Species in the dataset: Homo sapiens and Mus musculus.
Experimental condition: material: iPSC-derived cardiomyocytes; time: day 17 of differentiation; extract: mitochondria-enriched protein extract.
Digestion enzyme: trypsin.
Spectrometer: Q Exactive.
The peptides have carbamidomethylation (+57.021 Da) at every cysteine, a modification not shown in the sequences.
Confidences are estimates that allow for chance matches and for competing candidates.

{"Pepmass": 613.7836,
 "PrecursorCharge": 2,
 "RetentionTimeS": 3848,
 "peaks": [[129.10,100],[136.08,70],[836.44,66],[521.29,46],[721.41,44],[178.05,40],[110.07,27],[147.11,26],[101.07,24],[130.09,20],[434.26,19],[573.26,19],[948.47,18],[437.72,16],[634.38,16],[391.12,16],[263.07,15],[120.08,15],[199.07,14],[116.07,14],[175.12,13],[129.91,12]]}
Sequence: M(+15.99)DQDSLSSSLK
How sure: near certain, 99%
PTMs: oxidation on M1
Formula: C48H83N13O22S
Calculated monoisotopic mass: 1225.5496 Da
Residues the ladder does not order: M1-D2, S8-L10
Fragment assignments: 101.07 (Imm-Q), 129.10 (y1-H2O), 130.09 (y1-NH3), 147.11 (y1), 199.07 (b2-CH4SO), 263.07 (b2), 391.12 (b3), 434.26 (y4), 521.29 (y5), 634.38 (y6), 721.41 (y7), 836.44 (y8)